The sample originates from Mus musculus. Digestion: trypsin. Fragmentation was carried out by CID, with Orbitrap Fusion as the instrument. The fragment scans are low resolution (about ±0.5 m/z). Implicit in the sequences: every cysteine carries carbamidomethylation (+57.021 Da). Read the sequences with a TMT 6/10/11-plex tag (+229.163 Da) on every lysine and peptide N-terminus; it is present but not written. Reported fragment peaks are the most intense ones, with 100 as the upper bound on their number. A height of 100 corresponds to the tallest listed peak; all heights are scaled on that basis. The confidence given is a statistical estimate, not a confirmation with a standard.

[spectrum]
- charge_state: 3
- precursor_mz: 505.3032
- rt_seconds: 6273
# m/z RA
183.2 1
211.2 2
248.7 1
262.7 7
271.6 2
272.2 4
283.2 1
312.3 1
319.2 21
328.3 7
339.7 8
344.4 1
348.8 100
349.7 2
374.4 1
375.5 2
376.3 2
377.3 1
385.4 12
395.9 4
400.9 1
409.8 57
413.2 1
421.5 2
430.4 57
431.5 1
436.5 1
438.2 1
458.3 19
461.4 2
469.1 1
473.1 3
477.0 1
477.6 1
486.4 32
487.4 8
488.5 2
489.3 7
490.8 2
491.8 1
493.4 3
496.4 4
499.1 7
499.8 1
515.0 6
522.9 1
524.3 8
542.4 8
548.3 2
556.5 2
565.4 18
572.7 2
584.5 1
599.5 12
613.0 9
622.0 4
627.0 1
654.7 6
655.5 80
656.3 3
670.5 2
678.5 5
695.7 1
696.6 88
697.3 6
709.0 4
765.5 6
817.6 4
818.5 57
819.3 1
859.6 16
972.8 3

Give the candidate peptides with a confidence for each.
1. NPTIYPLTLPR [99%]

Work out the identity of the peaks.
272.2: y2
339.7: y6-H2O 2+
348.8: y6 2+
385.4: y3
409.8: b5 2+
421.5: y7-H2O 2+
430.4: y7 2+
458.3: b6 2+
486.4: y4
487.4: y4 13C
515.0: b7 2+
524.3: b3-H2O
542.4: b3
565.4: b8 2+
599.5: y5
613.0: b9-H2O 2+
622.0: b9 2+
655.5: b4
678.5: y6-H2O
696.6: y6
818.5: b5
819.3: b5 13C
859.6: y7
972.8: y8

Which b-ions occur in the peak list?
b3, b4, b5, b6, b7, b8 and b9.

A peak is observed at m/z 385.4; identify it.
m/z 385.4 is assigned as y3, that is, the last 3 residues (LPR), charge 1+.

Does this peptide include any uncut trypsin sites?
There are none.

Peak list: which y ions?
y2, y3, y4, y5, y6, y7 and y8.